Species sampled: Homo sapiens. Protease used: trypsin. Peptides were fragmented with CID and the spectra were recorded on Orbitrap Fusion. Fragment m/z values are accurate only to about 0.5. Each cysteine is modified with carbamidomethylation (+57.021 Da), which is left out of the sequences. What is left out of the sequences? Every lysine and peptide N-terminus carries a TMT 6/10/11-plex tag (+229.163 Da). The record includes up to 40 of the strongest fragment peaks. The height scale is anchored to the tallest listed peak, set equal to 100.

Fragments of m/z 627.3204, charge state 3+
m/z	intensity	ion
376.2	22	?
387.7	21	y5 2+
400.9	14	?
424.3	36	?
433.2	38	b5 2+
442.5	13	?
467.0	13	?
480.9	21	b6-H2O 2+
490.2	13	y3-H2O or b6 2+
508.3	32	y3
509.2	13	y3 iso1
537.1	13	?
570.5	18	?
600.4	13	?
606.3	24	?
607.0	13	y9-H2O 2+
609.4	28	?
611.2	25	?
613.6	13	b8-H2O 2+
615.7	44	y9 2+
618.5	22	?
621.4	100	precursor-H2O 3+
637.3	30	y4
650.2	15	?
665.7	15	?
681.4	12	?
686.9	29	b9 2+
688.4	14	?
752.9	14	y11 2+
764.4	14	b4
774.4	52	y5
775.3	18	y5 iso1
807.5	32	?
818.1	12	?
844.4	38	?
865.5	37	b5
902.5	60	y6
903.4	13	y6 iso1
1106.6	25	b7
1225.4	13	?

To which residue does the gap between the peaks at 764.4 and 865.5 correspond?
The spacing of 101.1 matches threonine (T), whose residue mass is 101.0.

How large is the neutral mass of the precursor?
(m/z − 1.00728) × 3 = 1878.939 Da.

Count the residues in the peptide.
The peptide has 12 residues.

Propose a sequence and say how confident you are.
  FCLNTLQHEWFR 99%

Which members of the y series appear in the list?
y3, y4, y5, y6, y9 and y11.

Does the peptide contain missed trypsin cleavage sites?
Zero missed sites.

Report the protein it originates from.
KN motif and ankyrin repeat domain-containing protein 1 (KANK1, Q14678), residues 1113 to 1124.